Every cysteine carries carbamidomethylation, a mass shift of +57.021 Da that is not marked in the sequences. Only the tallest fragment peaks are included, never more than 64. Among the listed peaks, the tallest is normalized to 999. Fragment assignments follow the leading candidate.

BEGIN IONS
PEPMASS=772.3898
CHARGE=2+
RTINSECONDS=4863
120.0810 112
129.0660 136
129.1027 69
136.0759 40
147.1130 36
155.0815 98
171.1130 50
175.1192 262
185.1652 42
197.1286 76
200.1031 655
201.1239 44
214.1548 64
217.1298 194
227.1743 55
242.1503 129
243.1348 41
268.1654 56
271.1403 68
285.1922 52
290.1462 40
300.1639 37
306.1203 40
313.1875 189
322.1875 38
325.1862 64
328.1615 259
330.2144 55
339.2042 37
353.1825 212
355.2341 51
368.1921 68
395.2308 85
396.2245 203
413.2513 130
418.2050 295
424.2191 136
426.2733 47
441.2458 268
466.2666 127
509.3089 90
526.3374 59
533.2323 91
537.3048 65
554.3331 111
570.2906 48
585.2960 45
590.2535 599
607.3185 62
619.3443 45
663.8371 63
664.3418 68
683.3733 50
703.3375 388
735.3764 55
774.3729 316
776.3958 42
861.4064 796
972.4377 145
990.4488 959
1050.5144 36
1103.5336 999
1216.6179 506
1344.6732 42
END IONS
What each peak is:
ion	m/z
y10+	1103.5336
y9+	990.4488
y8+	861.4064
b3+	200.1031
y5+	590.2535
y11+	1216.6179
y6+	703.3375
y7+	774.3729
y3+	418.2050
b5+	441.2458
y1+	175.1192
b4+	328.1615
AQL internal	313.1875
y9-H2O+	972.4377
b5-NH3+	424.2191
b2+	129.0660
a5+	413.2513
QL internal	242.1503
b6+	554.3331
y4+	533.2323
y12-H2O++ isotope	664.3418
AAQ internal	271.1403
b6-NH3+	537.3048
QL-CO internal	214.1548
y12-H2O++	663.8371
a6+	526.3374
LL internal	227.1743
QLL internal	355.2341
b7+	683.3733
LG internal	171.1130
AQLL internal	426.2733
y12+	1344.6732
LE internal	243.1348
y2+	290.1462
Top candidate: GAAQLLESALGDQDR (0.99)
Modified residues: none
Elemental formula: C63H106N20O25
Calculated monoisotopic mass: 1542.7638 Da
Intensity explained: 79%
Bond coverage: 13 of 14
Observed mass: 1542.765 Da
Residues the ladder does not order: G1-A2

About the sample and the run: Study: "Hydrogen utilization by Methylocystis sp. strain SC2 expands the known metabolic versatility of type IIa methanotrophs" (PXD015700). The biological material was derived from Methylocystis hydrogenophila. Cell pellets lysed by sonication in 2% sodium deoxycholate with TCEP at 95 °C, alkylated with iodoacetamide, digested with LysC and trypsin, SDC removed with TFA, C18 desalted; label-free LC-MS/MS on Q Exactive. Experimental condition: strain: SC2; material: cells. The sample was digested using trypsin. Run on Q Exactive.